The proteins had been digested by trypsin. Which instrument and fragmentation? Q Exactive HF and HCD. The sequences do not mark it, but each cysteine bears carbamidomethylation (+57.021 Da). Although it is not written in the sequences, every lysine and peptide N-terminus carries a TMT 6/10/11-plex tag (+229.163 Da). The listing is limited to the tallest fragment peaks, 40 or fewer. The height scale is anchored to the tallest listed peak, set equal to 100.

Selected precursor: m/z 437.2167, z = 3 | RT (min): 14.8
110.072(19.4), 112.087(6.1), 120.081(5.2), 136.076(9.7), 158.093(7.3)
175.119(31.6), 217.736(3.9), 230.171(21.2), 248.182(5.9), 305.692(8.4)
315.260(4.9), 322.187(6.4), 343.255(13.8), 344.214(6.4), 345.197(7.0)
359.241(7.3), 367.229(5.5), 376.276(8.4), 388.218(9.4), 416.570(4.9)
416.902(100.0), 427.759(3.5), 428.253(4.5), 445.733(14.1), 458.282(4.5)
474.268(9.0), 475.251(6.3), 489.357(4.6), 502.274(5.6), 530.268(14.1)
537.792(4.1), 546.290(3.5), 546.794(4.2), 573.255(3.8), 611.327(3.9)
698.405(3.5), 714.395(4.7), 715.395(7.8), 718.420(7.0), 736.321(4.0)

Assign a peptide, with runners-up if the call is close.
1) NMVYTCHR - 0.99

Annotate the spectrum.
175.119: y1 | 573.255: y4 | 736.321: y5 | 344.214: b1 | 475.251: b2 | 158.093: y1-NH3 | 110.072: imm. H | 112.087: imm. R-NH3 | 136.076: imm. Y | 230.171: intact tag